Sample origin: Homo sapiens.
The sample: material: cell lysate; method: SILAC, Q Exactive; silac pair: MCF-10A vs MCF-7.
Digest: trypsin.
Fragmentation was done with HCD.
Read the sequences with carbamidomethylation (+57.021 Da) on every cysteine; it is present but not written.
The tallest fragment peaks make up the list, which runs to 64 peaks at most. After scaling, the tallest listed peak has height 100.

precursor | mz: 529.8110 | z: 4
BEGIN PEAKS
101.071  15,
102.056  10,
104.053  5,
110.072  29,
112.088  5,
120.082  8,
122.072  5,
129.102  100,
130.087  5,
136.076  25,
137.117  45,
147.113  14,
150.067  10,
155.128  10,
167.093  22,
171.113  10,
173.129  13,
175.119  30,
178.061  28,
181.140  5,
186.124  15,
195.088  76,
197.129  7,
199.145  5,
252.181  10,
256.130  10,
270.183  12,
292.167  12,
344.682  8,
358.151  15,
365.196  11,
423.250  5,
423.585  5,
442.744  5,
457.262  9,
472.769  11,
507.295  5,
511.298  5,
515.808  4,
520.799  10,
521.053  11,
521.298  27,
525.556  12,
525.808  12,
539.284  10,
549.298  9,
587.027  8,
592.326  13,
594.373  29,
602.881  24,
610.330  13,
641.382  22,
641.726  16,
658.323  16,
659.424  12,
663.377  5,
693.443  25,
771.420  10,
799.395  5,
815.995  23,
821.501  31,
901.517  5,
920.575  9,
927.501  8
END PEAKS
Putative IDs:
1) GHYKGQQIGKVVQVYRKK - 99%
Mods: none; Elemental formula: C96H158N30O24; Monoisotopic mass: 2115.2065 Da
Ions assigned: 147.113 [y1], 594.373 [y4], 693.443 [y5], 821.501 [y6], 920.575 [y7], 602.881 [y10^2], 659.424 [y11^2], 815.995 [y14^2], 587.027 [y15^3], 641.382 [y16^3], 195.088 [b2], 358.151 [b3], 799.395 [b7], 549.298 [b10^2], 129.102 [y1-H2O], 130.087 [y1-NH3], 167.093 [a2], 525.556 [precursor-NH3^4], 101.071 [Q immonium], 110.072 [H immonium], 112.088 [R-NH3 immonium], 136.076 [Y immonium], 525.808 [precursor-NH3^4+i]